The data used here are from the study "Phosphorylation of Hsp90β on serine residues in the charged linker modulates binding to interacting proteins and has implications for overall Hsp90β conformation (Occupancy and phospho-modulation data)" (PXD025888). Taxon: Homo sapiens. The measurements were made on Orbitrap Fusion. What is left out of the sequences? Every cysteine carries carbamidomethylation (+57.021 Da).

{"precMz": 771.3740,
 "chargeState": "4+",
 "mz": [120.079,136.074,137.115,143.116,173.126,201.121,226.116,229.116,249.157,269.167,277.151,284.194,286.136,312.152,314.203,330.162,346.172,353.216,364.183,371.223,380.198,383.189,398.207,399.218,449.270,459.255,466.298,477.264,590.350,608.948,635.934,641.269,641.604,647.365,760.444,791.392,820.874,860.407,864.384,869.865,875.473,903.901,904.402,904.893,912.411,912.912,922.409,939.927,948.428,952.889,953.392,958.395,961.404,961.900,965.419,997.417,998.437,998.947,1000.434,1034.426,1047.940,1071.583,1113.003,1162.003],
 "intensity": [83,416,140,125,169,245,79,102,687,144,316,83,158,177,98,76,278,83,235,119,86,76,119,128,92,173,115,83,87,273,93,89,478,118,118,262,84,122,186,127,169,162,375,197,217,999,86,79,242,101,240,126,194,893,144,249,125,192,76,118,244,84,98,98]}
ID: LYSLLGIDLTAPSNNSSPR(+10.01)DS(+79.97)PCK(+8.01)ENK(+8.01)
Posterior probability: 0.75
Not ruled out: LYSLLGIDLTAPSNNSS(+79.97)PR(+10.01)DSPCK(+8.01)ENK(+8.01) - 0.15; LYSLLGIDLTAPSNNS(+79.97)SPR(+10.01)DSPCK(+8.01)ENK(+8.01) - 0.10
Positional isomers that this scan does not fully resolve.
Source protein: Protein strawberry notch homolog 1 (SBNO1, A3KN83)
Location: 677-703
Taxon: Homo sapiens
Precursor neutral mass: 3081.467 Da
Explained peaks for the leading candidate: 912.912 = y16-H3PO4++; 961.900 = y16++; 249.157 = a2; 641.604 = y16+++; 136.074 = imm(Y); 277.151 = b2; 346.172 = b3-H2O; 791.392 = y6; 997.417 = y17++; 201.121 = internal-SL; 1047.940 = y18++; 948.428 = y17-H3PO4++; 953.392 = y16-NH3++; 364.183 = b3; 998.947 = y18-H3PO4++; 864.384 = y15-H3PO4++; 312.152 = internal-DLT-H2O; 459.255 = b4-H2O; 875.473 = b8; 173.126 = internal-SL-CO; 286.136 = internal-GID; 269.167 = y2; 137.115 = y1-H2O; 399.218 = internal-LGID; 869.865 = y14++; 958.395 = y7; 860.407 = y7-H3PO4; 371.223 = internal-SLLG; 398.207 = y3; 760.444 = b7; 647.365 = b6; 229.116 = internal-ID; 952.889 = y16-H2O++; 1162.003 = y20++; 314.203 = internal-SLL; 1113.003 = y20-H3PO4++; 449.270 = a4; 590.350 = b5; 380.198 = y3-H2O; 820.874 = y14-H3PO4++; 1071.583 = b10-H2O; 284.194 = internal-LLG; 477.264 = b4; 330.162 = internal-DLT